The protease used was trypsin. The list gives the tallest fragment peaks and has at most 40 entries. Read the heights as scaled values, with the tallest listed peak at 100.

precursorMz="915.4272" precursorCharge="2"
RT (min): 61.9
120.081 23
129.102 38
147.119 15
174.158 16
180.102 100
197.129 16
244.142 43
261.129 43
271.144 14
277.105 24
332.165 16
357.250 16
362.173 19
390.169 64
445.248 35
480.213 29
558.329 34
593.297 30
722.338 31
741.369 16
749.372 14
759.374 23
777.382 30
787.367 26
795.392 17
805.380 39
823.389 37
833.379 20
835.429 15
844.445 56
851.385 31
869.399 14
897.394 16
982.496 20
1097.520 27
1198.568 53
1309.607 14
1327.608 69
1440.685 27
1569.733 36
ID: LM[Oxidation]EIETDFLEISDMK (almost certain)
Mods: oxidation on M2 | Calculated monoisotopic mass: 1828.8475 Da | Error: -4.2 ppm | Bonds covered: 10 of 14 | Residues the ladder does not order: L1-M2, S12-K15
Fragment matches: 480.213 [y4], 593.297 [y5], 722.338 [y6], 835.429 [y7], 982.496 [y8], 1097.520 [y9], 1198.568 [y10], 1327.608 [y11], 1440.685 [y12], 1569.733 [y13], 261.129 [b2], 390.169 [b3], 129.102 [y1-H2O], 1309.607 [y11-H2O], 197.129 [b2-CH4SO], 362.173 [a3], 120.081 [imm F]